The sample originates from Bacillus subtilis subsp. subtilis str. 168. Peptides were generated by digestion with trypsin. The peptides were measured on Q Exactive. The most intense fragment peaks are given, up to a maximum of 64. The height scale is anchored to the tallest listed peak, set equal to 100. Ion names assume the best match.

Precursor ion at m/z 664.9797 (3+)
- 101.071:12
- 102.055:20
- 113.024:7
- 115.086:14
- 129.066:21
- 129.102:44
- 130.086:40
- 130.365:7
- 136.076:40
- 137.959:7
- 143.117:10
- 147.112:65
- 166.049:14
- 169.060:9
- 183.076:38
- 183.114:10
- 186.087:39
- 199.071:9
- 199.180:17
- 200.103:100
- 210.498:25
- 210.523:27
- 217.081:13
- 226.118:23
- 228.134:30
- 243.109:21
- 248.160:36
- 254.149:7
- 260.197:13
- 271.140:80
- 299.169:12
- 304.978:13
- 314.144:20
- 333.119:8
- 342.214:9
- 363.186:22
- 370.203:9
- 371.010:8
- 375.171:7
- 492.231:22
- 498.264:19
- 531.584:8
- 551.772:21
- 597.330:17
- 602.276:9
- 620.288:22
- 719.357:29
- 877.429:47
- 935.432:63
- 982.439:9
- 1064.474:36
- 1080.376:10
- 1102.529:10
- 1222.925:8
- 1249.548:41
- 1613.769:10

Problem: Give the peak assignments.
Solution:
ion	m/z
Imm-Q	101.071
Imm-E	102.055
internal-AG	129.066
y1-H2O	129.102
y1-NH3	130.086
y1	147.112
b2-NH3	183.076
internal-GGA	186.087
internal-ES-H2O	199.071
b2	200.103
internal-ES	217.081
internal-VQ	228.134
y2	248.160
b3	271.140
internal-QAV	299.169
internal-M[+15.9949]GGA	333.119
a4	342.214
y3	363.186
b4	370.203
internal-AGVM[+15.9949]	375.171
y4	492.231
b6	498.264
b7	597.330
y5-H2O	602.276
y5	620.288
y6	719.357
y8	935.432
y9	1064.474
y12	1249.548

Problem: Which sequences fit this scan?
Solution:
1. AQAVAGVM[+15.9949]GGAESEVQEDTK (0.99)

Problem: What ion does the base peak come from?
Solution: m/z 200.103, ion b2, the first 2 residues (AQ), charge 1+.